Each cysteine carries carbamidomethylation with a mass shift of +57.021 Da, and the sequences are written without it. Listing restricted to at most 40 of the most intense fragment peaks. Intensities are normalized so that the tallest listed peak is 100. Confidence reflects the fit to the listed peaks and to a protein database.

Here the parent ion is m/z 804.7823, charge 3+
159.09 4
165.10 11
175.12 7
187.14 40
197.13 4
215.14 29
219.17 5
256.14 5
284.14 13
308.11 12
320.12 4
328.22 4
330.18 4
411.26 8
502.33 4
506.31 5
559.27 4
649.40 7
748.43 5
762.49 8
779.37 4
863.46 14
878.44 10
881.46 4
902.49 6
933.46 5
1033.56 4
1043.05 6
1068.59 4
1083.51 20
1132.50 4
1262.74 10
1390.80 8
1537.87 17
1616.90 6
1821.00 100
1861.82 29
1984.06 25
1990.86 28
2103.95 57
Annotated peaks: y4 at 502.33 | y5 +F at 649.40 | y6 +L at 762.49 | y11 at 1262.74 | y12 +Q at 1390.80 | y13 +F at 1537.87 | y15 +PW at 1821.00 | y16 +Y at 1984.06 | b2 +TI at 215.14 | b3 +I at 328.22 | y15-17^2 at 902.49 | b2-18 at 197.13 | b4-18 at 411.26 | a2 at 187.14 | int(PW-28) at 256.14 | int(PW) at 284.14 | int(PWFQ) at 559.27 | immonium W at 159.09
Possible identities:
1. TIITYPWFQNSSVILFLNKK [99%]
Modifications: none; Calculated mass: 2411.3253 Da; Mass error: -0.1 ppm; Intensity explained: 54%; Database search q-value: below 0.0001; Residues the ladder does not order: T1-I2, P6-W7, N10-I14, L17-K20

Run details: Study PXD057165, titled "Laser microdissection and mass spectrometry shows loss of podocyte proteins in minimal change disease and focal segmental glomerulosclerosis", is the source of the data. The biological material was derived from Homo sapiens. Recorded for this sample: material: kidney glomeruli (laser-microdissected, FFPE biopsy); clinical group: membranous nephropathy. The proteins had been digested by trypsin. Source instrument: Q Exactive.